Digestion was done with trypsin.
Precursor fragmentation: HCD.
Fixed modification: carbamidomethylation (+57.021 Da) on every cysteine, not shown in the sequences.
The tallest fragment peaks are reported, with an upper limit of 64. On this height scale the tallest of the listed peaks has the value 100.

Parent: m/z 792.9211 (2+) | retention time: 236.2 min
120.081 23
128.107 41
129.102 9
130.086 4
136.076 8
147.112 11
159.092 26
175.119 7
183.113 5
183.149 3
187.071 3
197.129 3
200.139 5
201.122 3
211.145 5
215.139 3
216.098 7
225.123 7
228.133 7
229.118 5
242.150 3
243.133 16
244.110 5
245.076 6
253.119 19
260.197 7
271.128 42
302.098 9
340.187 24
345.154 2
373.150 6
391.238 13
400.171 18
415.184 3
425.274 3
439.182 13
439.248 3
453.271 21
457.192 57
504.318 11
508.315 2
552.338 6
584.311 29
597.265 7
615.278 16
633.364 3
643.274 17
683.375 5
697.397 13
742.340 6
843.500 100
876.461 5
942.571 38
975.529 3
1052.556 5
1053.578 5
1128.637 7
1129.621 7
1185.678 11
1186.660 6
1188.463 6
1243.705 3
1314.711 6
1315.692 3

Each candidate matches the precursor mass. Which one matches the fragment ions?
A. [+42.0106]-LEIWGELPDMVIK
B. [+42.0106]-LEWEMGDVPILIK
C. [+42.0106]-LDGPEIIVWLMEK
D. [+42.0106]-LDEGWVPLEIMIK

D; [+42.0106]-LDEGWVPLEIMIK.

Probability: 0.99
Labelled peaks:
128.107,a1
129.102,y1-H2O
130.086,y1-NH3
147.112,y1
159.092,imm. W
183.149,internal PL-CO
187.071,internal EG
197.129,internal VP
211.145,internal PL
243.133,a2
244.110,internal GW
245.076,internal DE
253.119,b2-H2O
260.197,y2
271.128,b2
302.098,internal DEG
340.187,internal PLE
373.150,internal EGW
391.238,y3
400.171,b3
439.182,b4-H2O
453.271,internal PLEI
457.192,b4
504.318,y4
584.311,internal PLEIM
615.278,a5
633.364,y5
643.274,b5
697.397,internal PLEIMI
742.340,b6
843.500,y7
942.571,y8
1128.637,y9
1185.678,y10
1314.711,y11